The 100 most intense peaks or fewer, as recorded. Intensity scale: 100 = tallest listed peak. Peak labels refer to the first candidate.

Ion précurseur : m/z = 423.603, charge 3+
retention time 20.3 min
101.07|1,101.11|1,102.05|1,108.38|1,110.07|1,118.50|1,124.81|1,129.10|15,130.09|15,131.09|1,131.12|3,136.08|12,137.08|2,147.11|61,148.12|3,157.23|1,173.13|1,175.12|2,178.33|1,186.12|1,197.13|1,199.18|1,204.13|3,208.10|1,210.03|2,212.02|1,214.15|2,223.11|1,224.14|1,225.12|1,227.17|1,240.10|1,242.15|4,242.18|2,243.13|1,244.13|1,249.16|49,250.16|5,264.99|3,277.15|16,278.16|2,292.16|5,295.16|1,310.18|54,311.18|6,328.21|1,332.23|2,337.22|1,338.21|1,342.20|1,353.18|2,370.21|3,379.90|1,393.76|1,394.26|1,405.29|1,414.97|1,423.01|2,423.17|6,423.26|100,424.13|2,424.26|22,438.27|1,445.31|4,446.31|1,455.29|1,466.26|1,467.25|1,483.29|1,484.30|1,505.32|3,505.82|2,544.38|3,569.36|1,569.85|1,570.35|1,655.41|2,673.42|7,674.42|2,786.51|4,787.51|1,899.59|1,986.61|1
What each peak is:
ion	m/z
Imm-Q	101.07
Imm-K	101.11
Imm-E	102.05
y1-H2O	129.10
y1-NH3	130.09
y1-NH3 isotope	131.09
y1	147.11
y1 isotope	148.12
y2-H2O	186.12
internal LI-CO	199.18
y2	204.13
a2	214.15
b2-H2O	224.14
b2-NH3	225.12
internal LI	227.17
b2	242.15
internal LK	242.18
internal IE	243.13
y6-H2O 2+	328.21
y3	332.23
y6 2+	337.22
internal IEV	342.20
b3-NH3	353.18
b3	370.21
y7 2+	393.76
y7 2+ isotope	394.26
y4	445.31
y4 isotope	446.31
a4	455.29
b4-NH3	466.26
b4	483.29
b4 isotope	484.30
y9-H2O 2+	505.32
y9-H2O 2+ isotope	505.82
y5	544.38
y10-H2O 2+	569.36
y10-NH3 2+	569.85
y10-NH3 2+ isotope	570.35
y6-H2O	655.41
y6	673.42
y6 isotope	674.42
y7	786.51
y7 isotope	787.51
y8	899.59
Peptide call: LQQLIEVLKGK - confident, 99%
Molecular formula: C58H105N15O16; Calculated mass: 1267.7864 Da; Matched intensity: 34%; Bonds covered: 9 of 10; Precursor neutral mass: 1267.787 Da; Residues whose order the peaks leave open: L1-Q2

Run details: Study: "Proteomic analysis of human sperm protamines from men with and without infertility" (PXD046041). Source organism: Homo sapiens. The sample: material: sperm; extract: acid-extracted protamines, gel bands of protamine 1 and 2. Enzymatic digestion was performed using trypsin. Data were collected on Orbitrap Fusion Lumos.